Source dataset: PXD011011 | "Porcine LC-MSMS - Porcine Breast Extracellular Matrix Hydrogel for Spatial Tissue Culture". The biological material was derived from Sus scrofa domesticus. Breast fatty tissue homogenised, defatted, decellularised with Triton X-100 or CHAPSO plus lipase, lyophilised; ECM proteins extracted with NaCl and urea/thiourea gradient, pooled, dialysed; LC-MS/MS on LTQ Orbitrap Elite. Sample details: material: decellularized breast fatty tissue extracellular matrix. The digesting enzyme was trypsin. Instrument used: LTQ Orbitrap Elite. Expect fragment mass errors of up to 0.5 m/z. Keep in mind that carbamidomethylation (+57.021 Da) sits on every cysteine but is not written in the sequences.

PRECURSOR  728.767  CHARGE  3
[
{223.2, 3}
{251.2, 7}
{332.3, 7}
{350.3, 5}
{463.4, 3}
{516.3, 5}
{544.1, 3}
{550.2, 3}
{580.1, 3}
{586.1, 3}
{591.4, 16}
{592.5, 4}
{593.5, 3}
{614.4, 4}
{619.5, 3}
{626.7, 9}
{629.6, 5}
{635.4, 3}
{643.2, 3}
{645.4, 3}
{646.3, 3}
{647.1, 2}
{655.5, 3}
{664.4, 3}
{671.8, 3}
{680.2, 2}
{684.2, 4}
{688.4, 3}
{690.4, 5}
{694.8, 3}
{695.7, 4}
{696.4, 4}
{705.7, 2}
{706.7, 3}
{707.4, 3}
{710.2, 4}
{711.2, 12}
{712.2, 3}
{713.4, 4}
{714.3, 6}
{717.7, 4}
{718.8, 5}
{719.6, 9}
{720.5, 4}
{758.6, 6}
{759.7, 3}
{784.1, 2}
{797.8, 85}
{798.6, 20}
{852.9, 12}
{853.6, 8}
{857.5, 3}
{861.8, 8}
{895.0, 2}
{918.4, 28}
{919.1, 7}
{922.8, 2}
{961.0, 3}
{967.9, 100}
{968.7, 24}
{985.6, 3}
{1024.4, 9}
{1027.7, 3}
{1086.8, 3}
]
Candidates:
1) HIVLQPPTIVTQVIEVNKR | 99%
Mods: none
Monoisotopic mass: 2183.2790 Da
Bond coverage: 11 of 18
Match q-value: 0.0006
Fragment annotation:
a2: 223.2
b2: 251.2
b3-H2O: 332.3
b3: 350.3
b4: 463.4
y4: 516.3
y9 2+: 544.1
b5: 591.4
b5 isotope: 592.5
y5: 645.4
b12 2+: 664.4
y6: 758.6
y6 isotope: 759.7
y14 2+: 797.8
y15-H2O 2+ or y15-NH3 2+: 852.9
y7: 857.5
y16 2+: 918.4
y17 2+: 967.9
y8: 985.6
y18 2+: 1024.4
y9: 1086.8